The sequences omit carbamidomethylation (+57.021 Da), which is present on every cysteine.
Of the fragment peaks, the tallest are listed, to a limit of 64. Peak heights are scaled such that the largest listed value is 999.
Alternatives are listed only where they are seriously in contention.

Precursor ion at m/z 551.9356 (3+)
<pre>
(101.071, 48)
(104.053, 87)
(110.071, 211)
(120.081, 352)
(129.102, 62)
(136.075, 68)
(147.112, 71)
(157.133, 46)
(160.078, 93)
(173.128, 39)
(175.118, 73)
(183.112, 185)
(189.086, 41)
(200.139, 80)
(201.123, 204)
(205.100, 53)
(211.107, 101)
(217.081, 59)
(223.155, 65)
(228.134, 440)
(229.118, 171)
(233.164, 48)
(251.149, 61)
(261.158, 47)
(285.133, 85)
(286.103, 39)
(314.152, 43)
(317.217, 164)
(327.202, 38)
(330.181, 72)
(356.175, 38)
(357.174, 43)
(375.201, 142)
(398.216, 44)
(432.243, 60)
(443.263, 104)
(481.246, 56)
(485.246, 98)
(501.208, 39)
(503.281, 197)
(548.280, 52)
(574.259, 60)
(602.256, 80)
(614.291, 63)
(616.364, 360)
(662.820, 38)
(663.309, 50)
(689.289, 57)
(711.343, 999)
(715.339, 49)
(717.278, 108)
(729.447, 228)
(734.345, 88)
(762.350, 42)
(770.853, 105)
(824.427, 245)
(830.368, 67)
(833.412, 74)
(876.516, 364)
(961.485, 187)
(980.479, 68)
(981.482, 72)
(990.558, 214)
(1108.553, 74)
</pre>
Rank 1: IDTSEFHIPEFYR - 0.99
Chemical formula: C77H108N18O23 | Theoretical neutral mass: 1652.7835 Da | Precursor mass error: +0.9 ppm | Explained intensity: 46% | Source protein: Heme-binding protein 1 (LOC116293997, A0A6P8HXH4) | Residues: 13-25 | Residues the ladder does not order: S4-E5, F11-Y12
Fragment ions: 711.343 -> y5, 120.081 -> imm. F, 824.427 -> y6, 110.071 -> imm. H, 201.123 -> a2, 961.485 -> y7, 229.118 -> b2, 770.853 -> y12^2, 211.107 -> b2-18, 485.246 -> y3, 285.133 -> int. FH, 1108.553 -> y8, 175.118 -> y1, 136.075 -> imm. Y, 830.368 -> b7, 223.155 -> int. HI-28, 614.291 -> y4, 251.149 -> int. HI, 217.081 -> int. DT, 481.246 -> y7^2, 398.216 -> int. FHI, 189.086 -> int. TS, 501.208 -> int. SEFH, 662.820 -> y10^2, 356.175 -> y5^2
Probably co-isolated: MTVVQIFVADTHYK (3+, m/z 551.29): 147.112 -> y1, 548.280 -> y4, 663.309 -> y5, 734.345 -> y6, 833.412 -> y7, 980.479 -> y8

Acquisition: Sample origin: Actinia fragacea. Sample conditions: material: nematocysts; extract: SDT buffer protein extract, trypsin digest. Proteolysis was carried out with trypsin. Which instrument? Q Exactive HF.